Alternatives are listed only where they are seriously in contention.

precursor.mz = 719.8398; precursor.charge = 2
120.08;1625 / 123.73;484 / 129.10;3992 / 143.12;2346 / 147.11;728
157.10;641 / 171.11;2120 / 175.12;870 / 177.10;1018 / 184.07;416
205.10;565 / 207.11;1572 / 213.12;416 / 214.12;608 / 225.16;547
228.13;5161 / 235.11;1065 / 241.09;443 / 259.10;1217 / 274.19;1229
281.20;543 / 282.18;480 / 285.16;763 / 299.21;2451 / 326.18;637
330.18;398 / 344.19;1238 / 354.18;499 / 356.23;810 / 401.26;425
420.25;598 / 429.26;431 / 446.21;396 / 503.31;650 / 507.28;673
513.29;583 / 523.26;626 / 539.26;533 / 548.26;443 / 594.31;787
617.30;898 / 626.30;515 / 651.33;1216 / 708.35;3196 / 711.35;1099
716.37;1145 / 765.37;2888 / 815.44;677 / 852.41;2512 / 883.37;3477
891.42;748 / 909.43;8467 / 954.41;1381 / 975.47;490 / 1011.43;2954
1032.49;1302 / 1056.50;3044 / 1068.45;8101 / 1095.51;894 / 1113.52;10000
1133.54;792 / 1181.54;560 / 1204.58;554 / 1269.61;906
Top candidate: SFATGC[+57.0215]VVNGGDVR (very likely)
PTMs: carbamidomethylation on C6 | Formula: C59H95N19O21S | Error: -1.4 ppm | Explained intensity: 12% | Order taken from the database: S1-F2, N9-D12
Explained peaks:
120.08;1625 (F immonium) / 123.73;484 (unassigned) / 129.10;3992 (unassigned) / 143.12;2346 (unassigned) / 147.11;728 (unassigned)
157.10;641 (unassigned) / 171.11;2120 (unassigned) / 175.12;870 (y1) / 177.10;1018 (unassigned) / 184.07;416 (unassigned)
205.10;565 (unassigned) / 207.11;1572 (a2) / 213.12;416 (unassigned) / 214.12;608 (unassigned) / 225.16;547 (unassigned)
228.13;5161 (unassigned) / 235.11;1065 (b2) / 241.09;443 (unassigned) / 259.10;1217 (unassigned) / 274.19;1229 (y2)
281.20;543 (unassigned) / 282.18;480 (unassigned) / 285.16;763 (unassigned) / 299.21;2451 (unassigned) / 326.18;637 (unassigned)
330.18;398 (unassigned) / 344.19;1238 (unassigned) / 354.18;499 (unassigned) / 356.23;810 (unassigned) / 401.26;425 (unassigned)
420.25;598 (unassigned) / 429.26;431 (unassigned) / 446.21;396 (unassigned) / 503.31;650 (unassigned) / 507.28;673 (unassigned)
513.29;583 (unassigned) / 523.26;626 (unassigned) / 539.26;533 (unassigned) / 548.26;443 (unassigned) / 594.31;787 (unassigned)
617.30;898 (y6) / 626.30;515 (unassigned) / 651.33;1216 (unassigned) / 708.35;3196 (unassigned) / 711.35;1099 (unassigned)
716.37;1145 (y7) / 765.37;2888 (unassigned) / 815.44;677 (y8) / 852.41;2512 (unassigned) / 883.37;3477 (unassigned)
891.42;748 (unassigned) / 909.43;8467 (unassigned) / 954.41;1381 (unassigned) / 975.47;490 (y9) / 1011.43;2954 (unassigned)
1032.49;1302 (y10) / 1056.50;3044 (unassigned) / 1068.45;8101 (unassigned) / 1095.51;894 (unassigned) / 1113.52;10000 (unassigned)
1133.54;792 (y11) / 1181.54;560 (unassigned) / 1204.58;554 (y12) / 1269.61;906 (unassigned)

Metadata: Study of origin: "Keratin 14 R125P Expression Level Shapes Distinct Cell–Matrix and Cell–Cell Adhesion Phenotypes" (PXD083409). The material is from Homo sapiens. The study asks how the expression level of the dominant keratin 14 R125P mutation, which causes epidermolysis bullosa simplex, reshapes the adhesome and matrisome. Integrin adhesion complexes were isolated from isogenic human keratinocyte lines expressing defined ratios of wild-type and mutant K14 and quantified by label-free spectral-count proteomics. Conditions of this sample: material: integrin adhesion complexes from keratinocytes; time: 72 h culture; extract: DTBP-crosslinked integrin adhesion complex isolation, in-gel trypsin digestion. Digestion protease: trypsin. Acquisition instrument: Q Exactive HF.